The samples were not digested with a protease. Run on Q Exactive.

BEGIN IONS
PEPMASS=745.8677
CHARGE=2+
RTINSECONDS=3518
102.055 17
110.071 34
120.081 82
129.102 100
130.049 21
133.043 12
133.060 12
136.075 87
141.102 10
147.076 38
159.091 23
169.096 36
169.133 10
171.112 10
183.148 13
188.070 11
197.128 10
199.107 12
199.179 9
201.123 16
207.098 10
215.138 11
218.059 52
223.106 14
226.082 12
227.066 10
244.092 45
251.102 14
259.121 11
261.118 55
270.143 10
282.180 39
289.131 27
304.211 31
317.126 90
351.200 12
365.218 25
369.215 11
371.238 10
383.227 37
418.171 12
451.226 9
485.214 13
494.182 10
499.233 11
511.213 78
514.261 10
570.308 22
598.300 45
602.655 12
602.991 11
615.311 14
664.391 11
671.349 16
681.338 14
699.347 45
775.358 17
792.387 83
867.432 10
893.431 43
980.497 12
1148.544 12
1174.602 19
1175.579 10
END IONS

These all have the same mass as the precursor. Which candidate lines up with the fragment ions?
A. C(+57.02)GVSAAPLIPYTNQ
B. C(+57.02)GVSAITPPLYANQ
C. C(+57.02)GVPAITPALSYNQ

C
Matches among the b and y ions: 5 for A, 5 for B and 12 for C.

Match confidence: confident
Annotated peaks: y(1) 147.076 | y(2) 261.118 | y(4) 511.213 | y(7) 792.387 | y(8) 893.431 | y(11) 1174.602 | b(2) 218.059 | b(3) 317.126 | b(5) 485.214 | b(6) 598.300 | b(7) 699.347 | b(9) 867.432 | y(1)-NH3 130.049 | y(2)-NH3 244.092 | y(4)-NH3 494.182 | y(7)-NH3 775.358 | b(7)-H2O 681.338 | a(1) 133.043 | a(3) 289.131 | a(6) 570.308 | a(7) 671.349 | PA-CO internal 141.102 | PA internal 169.096 | VP-CO internal 169.133 | TP-CO internal 171.112 | VP internal 197.128 | TP internal 199.107 | LS internal 201.123 | IT internal 215.138 | SY-CO internal 223.106 | SY internal 251.102 | TPA internal 270.143 | PAI internal 282.180 | PAIT internal 383.227 | imm(Y) 136.075